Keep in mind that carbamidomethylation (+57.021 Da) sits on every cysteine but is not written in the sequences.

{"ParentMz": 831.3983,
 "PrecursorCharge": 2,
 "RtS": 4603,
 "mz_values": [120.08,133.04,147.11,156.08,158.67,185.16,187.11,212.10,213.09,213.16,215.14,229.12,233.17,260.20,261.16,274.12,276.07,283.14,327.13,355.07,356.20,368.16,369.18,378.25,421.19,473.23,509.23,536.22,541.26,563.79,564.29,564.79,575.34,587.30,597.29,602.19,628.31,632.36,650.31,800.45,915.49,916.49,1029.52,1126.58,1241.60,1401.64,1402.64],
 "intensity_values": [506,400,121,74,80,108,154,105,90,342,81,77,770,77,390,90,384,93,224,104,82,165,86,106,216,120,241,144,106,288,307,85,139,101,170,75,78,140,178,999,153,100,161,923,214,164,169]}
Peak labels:
| m/z | ion |
|---|---|
| 147.11 | y1 +K |
| 260.20 | y2 +I |
| 575.34 | y5 +SEV |
| 632.36 | y6 +G |
| 800.45 | y8 +PA |
| 915.49 | y9 +D |
| 1029.52 | y10 +N |
| 1126.58 | y11 +P |
| 563.79 | y11^2 |
| 1241.60 | y12 +D |
| 1401.64 | y13 +C |
| 261.16 | b2 +FL |
| 421.19 | b3 +C |
| 536.22 | b4 +D |
| 233.17 | a2 |
| 185.16 | int VI-28 |
| 212.10 | int PN |
| 213.09 | int DP |
| 213.16 | int VI |
| 274.12 | int LC |
| 276.07 | int CD |
| 327.13 | int DPN |
| 120.08 | immonium F |
| 133.04 | immonium C(cam) |
| 564.29 | y11^2 iso1 |
| 1402.64 | y13 iso1 |
First choice: FLCDPNDPAGSEVIK [very high]
Modified residues: only the fixed ones | Chemical formula: C72H112N18O25S | Error: +3.2 ppm | Share of listed intensity explained: 76% | Backbone bonds with an ion: 10 of 14 | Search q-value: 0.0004 | Source protein: Paraoxonase (pon3.1, E7FFZ8) | Precursor neutral mass: 1660.782 Da

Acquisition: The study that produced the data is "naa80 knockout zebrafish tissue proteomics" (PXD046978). The origin of the sample is Danio rerio. Protease: trypsin. The instrument in this experiment was Orbitrap Exploris 480; ions were fragmented by HCD.